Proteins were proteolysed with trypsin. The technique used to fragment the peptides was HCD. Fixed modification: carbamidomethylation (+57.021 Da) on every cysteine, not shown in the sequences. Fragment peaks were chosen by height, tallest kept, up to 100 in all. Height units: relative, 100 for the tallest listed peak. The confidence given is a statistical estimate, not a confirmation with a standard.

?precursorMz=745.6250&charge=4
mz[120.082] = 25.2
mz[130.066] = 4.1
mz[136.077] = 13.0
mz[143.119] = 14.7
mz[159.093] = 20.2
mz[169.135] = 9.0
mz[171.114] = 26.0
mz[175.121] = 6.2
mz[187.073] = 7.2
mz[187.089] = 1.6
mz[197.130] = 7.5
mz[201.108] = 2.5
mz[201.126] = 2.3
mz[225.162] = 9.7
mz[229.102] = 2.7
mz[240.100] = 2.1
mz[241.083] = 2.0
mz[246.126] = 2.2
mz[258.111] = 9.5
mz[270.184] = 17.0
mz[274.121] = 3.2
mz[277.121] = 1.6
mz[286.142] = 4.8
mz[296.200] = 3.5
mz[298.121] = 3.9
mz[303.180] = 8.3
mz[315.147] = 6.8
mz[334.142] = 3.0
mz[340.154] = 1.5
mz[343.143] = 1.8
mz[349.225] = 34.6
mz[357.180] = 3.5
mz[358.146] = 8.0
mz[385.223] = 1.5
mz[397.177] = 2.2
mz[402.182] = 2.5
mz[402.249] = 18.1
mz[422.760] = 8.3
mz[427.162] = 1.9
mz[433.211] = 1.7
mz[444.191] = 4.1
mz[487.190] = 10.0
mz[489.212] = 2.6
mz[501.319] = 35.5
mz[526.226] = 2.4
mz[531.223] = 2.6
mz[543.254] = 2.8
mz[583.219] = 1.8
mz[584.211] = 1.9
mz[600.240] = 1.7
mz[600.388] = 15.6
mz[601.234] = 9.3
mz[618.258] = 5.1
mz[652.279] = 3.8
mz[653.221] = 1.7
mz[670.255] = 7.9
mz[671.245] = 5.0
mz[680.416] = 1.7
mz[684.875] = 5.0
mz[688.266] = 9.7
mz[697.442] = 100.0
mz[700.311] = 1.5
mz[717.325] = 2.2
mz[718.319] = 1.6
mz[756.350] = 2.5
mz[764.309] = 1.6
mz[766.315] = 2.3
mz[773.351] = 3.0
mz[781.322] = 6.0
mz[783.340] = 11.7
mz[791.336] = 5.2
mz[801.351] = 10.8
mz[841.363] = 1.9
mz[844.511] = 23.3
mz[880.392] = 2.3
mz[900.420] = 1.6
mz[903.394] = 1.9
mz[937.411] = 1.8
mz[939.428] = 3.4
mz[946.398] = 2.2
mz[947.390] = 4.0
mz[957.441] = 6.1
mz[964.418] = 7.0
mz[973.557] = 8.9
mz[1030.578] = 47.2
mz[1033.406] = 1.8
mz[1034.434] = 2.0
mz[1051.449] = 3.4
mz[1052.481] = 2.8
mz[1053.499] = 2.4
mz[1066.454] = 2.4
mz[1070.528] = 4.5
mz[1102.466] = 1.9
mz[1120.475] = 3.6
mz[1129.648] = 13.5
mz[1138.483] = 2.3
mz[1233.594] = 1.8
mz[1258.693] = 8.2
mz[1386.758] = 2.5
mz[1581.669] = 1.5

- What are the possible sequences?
  GLVPMEENSIYSSWQEVGEFPVVVQR
Chance of being right: 99%

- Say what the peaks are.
  120.082 -> imm. F, 136.077 -> imm. Y, 143.119 -> a2, 159.093 -> imm. W, 169.135 -> VP-CO internal, 171.114 -> b2, 175.121 -> y1, 187.073 -> GE internal, 197.130 -> VP internal, 201.108 -> PM-CO internal, 201.126 -> SI internal, 229.102 -> PM internal, 240.100 -> QE-H2O internal, 246.126 -> SW-CO internal, 258.111 -> QE internal, 270.184 -> b3, 274.121 -> SW internal, 277.121 -> EF internal, 286.142 -> EVG internal, 296.200 -> PVV internal, 303.180 -> y2, 315.147 -> WQ internal, 334.142 -> GEF internal, 349.225 -> y6 2+, 357.180 -> QEV internal, 358.146 -> PME internal, 385.223 -> y3-NH3, 402.182 -> SWQ internal, 402.249 -> y3, 422.760 -> y7 2+, 433.211 -> VGEF internal, 444.191 -> WQE internal, 487.190 -> PMEE internal, 489.212 -> SSWQ internal, 501.319 -> y4, 531.223 -> SWQE internal, 600.388 -> y5, 601.234 -> PMEEN internal, 680.416 -> y6-NH3, 684.875 -> y12-H2O 2+, 688.266 -> PMEENS internal, 697.442 -> y6, 844.511 -> y7, 939.428 -> b9-H2O, 957.441 -> b9, 973.557 -> y8, 1030.578 -> y9, 1053.499 -> b10-NH3, 1070.528 -> b10, 1129.648 -> y10, 1233.594 -> b11, 1258.693 -> y11, 1386.758 -> y12

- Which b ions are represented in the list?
  b2, b3, b9, b10 and b11.

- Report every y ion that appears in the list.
  y1, y2, y3, y4, y5, y6, y7, y8, y9, y10, y11 and y12.